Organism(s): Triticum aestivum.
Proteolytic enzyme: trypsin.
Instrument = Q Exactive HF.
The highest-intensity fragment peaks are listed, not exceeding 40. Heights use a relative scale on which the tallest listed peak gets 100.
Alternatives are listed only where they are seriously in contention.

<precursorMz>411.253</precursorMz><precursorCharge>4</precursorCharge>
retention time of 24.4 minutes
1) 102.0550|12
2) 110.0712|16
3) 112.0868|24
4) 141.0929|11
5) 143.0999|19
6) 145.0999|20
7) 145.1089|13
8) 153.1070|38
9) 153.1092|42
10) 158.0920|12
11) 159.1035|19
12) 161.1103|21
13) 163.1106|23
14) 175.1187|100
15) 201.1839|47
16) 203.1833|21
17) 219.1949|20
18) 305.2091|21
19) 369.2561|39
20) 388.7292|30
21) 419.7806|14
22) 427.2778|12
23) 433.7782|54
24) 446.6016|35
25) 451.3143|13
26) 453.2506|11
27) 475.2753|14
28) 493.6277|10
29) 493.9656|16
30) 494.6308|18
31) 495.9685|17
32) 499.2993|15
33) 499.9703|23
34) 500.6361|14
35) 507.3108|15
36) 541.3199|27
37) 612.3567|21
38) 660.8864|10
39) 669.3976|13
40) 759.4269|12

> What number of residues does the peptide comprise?
The peptide is 8 residues long.

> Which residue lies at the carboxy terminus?
R (arginine).

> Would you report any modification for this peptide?
Yes, specifically an iTRAQ 8-plex tag on the N-terminus and an iTRAQ 8-plex tag on K1.

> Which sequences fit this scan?
[+304.2054]-K[+304.2054]EFANLRR
Certainty: 0.98
Competing matches: none in contention

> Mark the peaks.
{"imm(E)": 102.0550, "imm(R-NH3)": 112.0868, "y1-NH3": 158.0920, "y1": 175.1187, "intact tag": 305.2091, "b1^2": 369.2561, "y6^2": 388.7292, "y3-NH3": 427.2778, "b2^2": 433.7782, "y7^2": 453.2506, "b3^2": 507.3108, "y4-NH3": 541.3199, "y5-NH3": 612.3567, "y6-NH3": 759.4269}

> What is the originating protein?
ATP synthase subunit d, mitochondrial (CAMPLR22A2D_LOCUS2925, A0A9R1EUU0), residues 34 to 41 (not unique: other genes encoding it, 1).